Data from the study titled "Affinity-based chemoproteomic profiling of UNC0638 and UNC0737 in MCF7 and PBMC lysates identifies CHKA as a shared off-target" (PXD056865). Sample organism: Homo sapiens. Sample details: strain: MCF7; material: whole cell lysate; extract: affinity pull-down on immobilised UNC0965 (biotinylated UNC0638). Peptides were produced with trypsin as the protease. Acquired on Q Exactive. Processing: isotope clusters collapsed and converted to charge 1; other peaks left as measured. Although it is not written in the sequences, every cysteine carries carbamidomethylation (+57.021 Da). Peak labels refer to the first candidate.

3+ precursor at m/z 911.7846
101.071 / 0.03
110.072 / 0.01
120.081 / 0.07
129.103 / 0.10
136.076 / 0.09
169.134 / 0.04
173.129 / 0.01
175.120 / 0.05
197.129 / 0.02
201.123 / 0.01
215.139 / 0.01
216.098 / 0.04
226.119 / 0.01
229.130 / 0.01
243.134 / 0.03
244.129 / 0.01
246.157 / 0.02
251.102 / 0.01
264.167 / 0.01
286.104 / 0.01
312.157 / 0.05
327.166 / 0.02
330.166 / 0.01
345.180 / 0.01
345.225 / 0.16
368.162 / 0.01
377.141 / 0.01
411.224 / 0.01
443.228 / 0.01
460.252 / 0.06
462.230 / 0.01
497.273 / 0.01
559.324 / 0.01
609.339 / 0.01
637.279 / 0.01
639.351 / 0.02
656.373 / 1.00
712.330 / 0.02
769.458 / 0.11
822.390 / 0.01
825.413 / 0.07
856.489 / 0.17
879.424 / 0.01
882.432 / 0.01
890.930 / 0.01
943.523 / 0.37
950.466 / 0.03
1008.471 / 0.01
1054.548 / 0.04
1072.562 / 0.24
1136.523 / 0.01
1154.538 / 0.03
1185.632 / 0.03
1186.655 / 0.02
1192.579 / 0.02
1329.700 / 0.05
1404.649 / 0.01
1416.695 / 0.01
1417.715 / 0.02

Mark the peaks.
- y1 +R, 175.12
- y2 +A, 246.16
- y3 +V, 345.23
- y4 +D, 460.25
- y5 +V, 559.32
- y6 +P, 656.37
- y7 +I, 769.46
- y8 +S, 856.49
- y9 +S, 943.52
- y10 +E, 1072.56
- y13 +GSL, 1329.70
- b3 +TDK, 345.18
- b6 +YGF, 712.33
- b7 +L, 825.41
- b8 +G, 882.43
- b11 +GSQ, 1154.54
- b13 +YS, 1404.65
- y2-NH3, 229.13
- y4-NH3, 443.23
- y6-NH3, 639.35
- y10-H2O, 1054.55
- b3-H2O, 327.17
- b10-H2O, 1008.47
- b16-H2O^2+, 822.39
- PV-CO internal, 169.13
- SL-CO internal, 173.13
- PV internal, 197.13
- SL internal, 201.12
- LE-CO internal, 215.14
- SQ internal, 216.10
- LE internal, 243.13
- DK internal, 244.13
- YS internal, 251.10
- PVD internal, 312.16
- SLE internal, 330.17
- YGF internal, 368.16
- PVDV internal, 411.22
- Imm-Q, 101.07
- Imm-F, 120.08
- Imm-Y, 136.08

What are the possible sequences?
1. TDKYGFLGGSQYSGSLESSIPVDVAR (99%)